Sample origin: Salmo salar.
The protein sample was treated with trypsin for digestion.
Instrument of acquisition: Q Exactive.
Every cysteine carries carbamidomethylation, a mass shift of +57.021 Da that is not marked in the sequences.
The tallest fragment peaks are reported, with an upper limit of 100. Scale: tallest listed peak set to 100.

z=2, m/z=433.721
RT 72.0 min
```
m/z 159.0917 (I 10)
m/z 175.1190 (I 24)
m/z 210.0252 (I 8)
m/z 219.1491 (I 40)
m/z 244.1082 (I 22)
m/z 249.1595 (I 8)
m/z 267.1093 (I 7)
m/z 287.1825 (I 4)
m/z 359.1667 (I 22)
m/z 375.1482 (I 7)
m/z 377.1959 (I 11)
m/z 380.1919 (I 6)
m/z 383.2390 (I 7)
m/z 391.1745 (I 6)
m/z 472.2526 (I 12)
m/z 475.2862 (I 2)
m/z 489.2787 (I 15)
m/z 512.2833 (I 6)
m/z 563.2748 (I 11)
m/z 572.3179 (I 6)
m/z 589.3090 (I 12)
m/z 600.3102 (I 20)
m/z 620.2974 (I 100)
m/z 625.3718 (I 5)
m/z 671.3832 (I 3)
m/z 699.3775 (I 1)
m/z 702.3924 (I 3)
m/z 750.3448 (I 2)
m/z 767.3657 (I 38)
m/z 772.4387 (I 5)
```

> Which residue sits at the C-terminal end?
Arginine, written R.

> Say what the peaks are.
159.0917 [immonium W], 175.1190 [y1], 219.1491 [a2], 244.1082 [int GW], 375.1482 [int GWM], 377.1959 [y3], 391.1745 [int FGW], 563.2748 [y4], 620.2974 [y5], 750.3448 [y6-17], 767.3657 [y6]

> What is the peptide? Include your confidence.
VFGWMAR
Probability: 99%